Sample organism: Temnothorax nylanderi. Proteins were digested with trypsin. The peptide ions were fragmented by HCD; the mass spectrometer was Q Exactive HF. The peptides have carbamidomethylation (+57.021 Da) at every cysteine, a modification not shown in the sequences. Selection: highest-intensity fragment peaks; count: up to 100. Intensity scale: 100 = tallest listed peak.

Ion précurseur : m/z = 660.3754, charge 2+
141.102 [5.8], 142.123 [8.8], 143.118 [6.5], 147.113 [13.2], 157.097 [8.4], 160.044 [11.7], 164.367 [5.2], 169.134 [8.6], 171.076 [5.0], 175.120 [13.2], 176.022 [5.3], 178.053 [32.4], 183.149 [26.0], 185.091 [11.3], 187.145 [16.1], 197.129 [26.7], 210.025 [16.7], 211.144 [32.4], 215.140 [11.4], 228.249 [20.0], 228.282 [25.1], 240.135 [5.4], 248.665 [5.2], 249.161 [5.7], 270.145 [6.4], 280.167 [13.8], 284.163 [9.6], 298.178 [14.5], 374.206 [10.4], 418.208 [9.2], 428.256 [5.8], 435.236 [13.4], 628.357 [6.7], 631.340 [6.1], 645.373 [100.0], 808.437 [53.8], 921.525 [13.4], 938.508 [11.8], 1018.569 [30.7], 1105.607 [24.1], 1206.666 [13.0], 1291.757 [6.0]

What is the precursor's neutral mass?
1318.736 Da, where the mass equals 2 times (m/z − 1.00728).

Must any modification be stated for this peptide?
No modification to report.

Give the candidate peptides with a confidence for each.
  ITSPLYPLPYR [0.99]

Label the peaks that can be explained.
{"157.097": "int SP-CO", "175.120": "y1", "183.149": "int PL-CO", "185.091": "int SP", "187.145": "a2", "197.129": "b2-H2O", "211.144": "int PL", "215.140": "b2", "280.167": "int SPL-H2O", "284.163": "b3-H2O", "298.178": "int SPL", "374.206": "int PLY", "418.208": "y3-NH3", "435.236": "y3", "645.373": "y5", "808.437": "y6", "921.525": "y7", "1018.569": "y8", "1105.607": "y9", "1206.666": "y10"}

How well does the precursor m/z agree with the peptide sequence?
Referenced to the computed m/z of 660.3715, the error is +5.8 ppm.

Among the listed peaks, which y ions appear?
y1, y3, y5, y6, y7, y8, y9 and y10.